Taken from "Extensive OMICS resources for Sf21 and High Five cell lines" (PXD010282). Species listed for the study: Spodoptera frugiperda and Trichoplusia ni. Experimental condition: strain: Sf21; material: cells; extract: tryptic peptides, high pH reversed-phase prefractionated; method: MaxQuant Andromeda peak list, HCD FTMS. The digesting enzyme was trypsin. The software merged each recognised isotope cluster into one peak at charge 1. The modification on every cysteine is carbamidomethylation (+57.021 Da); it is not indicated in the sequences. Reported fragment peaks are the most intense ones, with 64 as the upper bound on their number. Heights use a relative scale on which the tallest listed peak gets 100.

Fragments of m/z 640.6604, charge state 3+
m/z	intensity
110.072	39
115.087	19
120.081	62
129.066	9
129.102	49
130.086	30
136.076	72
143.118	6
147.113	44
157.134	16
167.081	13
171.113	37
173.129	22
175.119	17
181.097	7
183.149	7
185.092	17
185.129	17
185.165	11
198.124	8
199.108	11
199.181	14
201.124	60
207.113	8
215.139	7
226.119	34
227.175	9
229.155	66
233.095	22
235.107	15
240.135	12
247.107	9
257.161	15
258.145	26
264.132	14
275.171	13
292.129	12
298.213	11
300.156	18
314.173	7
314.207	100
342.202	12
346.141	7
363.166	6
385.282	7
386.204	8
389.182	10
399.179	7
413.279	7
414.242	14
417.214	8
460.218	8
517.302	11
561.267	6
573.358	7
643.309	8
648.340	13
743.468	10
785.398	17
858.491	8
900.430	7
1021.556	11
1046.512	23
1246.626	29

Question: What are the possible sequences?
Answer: TPQYALSIFNHMLEQK
Conf.: 99%

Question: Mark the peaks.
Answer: y(1) 147.113; y(2) 275.171; y(4) 517.302; y(5) 648.340; y(6) 785.398; y(8) 1046.512; y(10) 1246.626; b(2) 199.108; b(5) 561.267; y(1)-18 129.102; y(1)-17 130.086; y(2)-18 257.161; y(2)-17 258.145; y(3)-18 386.204; b(2)-18 181.097; a(2) 171.113; internal LSI 314.207; internal QYA 363.166; internal PQY 389.182; internal FNH 399.179; internal PQYA 460.218; imm. H 110.072; imm. F 120.081; imm. Y 136.076

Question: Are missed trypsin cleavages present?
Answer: Count: 0.

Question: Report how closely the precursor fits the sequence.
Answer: The m/z calculates to 640.6610, so the error is -0.9 ppm.

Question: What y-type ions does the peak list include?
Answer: y1, y2, y4, y5, y6, y8 and y10.